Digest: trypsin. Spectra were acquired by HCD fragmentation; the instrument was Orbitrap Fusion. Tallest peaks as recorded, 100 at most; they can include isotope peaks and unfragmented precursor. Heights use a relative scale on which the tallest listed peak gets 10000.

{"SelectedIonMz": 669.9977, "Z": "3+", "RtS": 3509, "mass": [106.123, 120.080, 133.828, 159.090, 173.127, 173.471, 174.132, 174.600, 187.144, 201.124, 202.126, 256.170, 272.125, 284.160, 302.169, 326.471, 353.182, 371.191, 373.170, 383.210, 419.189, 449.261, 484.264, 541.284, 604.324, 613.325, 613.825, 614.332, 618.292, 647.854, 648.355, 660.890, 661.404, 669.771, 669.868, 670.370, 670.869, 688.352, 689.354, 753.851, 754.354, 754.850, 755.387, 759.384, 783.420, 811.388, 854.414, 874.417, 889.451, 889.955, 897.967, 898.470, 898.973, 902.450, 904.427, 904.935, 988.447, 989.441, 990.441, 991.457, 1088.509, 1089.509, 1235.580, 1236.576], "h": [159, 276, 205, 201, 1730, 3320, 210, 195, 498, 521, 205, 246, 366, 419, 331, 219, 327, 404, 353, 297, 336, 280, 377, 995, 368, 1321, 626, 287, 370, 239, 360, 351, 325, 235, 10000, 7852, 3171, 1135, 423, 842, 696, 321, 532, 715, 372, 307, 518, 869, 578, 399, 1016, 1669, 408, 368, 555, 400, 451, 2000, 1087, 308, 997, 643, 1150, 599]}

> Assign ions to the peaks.
m/z 383.210: y3 +AHR
m/z 484.264: y4 +T
m/z 541.284: y5 +G
m/z 688.352: y6 +F
m/z 759.384: y7 +A
m/z 874.417: y8 +D
m/z 989.441: y9 +N[+0.9840]
m/z 1088.509: y10 +V
m/z 1235.580: y11 +F
m/z 618.292: y11++
m/z 753.851: y14++ +GDV
m/z 904.427: y17++ +TSL
m/z 201.124: b2 +SL
m/z 302.169: b3 +T
m/z 284.160: b3-H2O
m/z 371.191: b4-H2O
m/z 755.387: b8-H2O
m/z 902.450: b9-H2O
m/z 173.127: a2
m/z 272.125: int(GDV)
m/z 373.170: int(SLGD)
m/z 419.189: int(GDVF)
m/z 120.080: Imm-F
m/z 174.132: a2 13C
m/z 689.354: y6 13C
m/z 754.354: y14++ 13C
m/z 754.850: y14++ 13C2
m/z 904.935: y17++ 13C
m/z 990.441: y9 13C
m/z 1089.509: y10 13C
m/z 1236.576: y11 13C

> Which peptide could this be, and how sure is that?
#1 SLTSLGDVFVN[+0.9840]DAFGTAHR (confident)

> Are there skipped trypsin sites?
The peptide contains none.

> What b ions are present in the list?
b2 and b3.